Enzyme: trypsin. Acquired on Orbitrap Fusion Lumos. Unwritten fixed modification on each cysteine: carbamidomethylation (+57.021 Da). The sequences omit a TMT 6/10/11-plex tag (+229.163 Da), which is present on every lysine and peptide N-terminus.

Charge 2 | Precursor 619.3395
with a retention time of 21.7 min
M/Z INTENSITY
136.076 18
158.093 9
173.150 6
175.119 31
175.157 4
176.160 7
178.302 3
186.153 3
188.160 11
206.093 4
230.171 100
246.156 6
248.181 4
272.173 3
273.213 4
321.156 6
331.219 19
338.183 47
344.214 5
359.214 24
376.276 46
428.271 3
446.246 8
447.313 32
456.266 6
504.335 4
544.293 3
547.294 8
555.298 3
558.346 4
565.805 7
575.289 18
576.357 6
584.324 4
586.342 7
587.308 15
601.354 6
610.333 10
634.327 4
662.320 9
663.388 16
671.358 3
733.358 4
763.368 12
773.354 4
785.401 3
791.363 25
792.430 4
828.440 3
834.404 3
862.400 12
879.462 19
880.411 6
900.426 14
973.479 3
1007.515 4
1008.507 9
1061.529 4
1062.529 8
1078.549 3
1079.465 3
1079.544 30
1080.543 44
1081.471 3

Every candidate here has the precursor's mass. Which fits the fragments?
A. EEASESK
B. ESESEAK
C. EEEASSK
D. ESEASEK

ESESEAK, choice B.

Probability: 99%
Explained peaks: 230.17 (intact tag), 331.22 (a1), 359.21 (b1), 376.28 (y1), 446.25 (b2), 447.31 (y2), 547.29 (a3), 558.35 (y3-H2O), 575.29 (b3), 576.36 (y3), 610.33 (precursor-H2O²⁺), 634.33 (a4), 662.32 (b4), 663.39 (y4), 763.37 (a5), 773.35 (b5-H2O), 791.36 (b5), 792.43 (y5), 834.40 (a6), 862.40 (b6), 879.46 (y6)
Another precursor seems to contribute: PEQSNDYR, charge 2, m/z 619.31; its peaks: 175.12 (y1), 338.18 (y2), 456.27 (b2), 584.32 (b3), 671.36 (b4), 785.40 (b5), 900.43 (b6)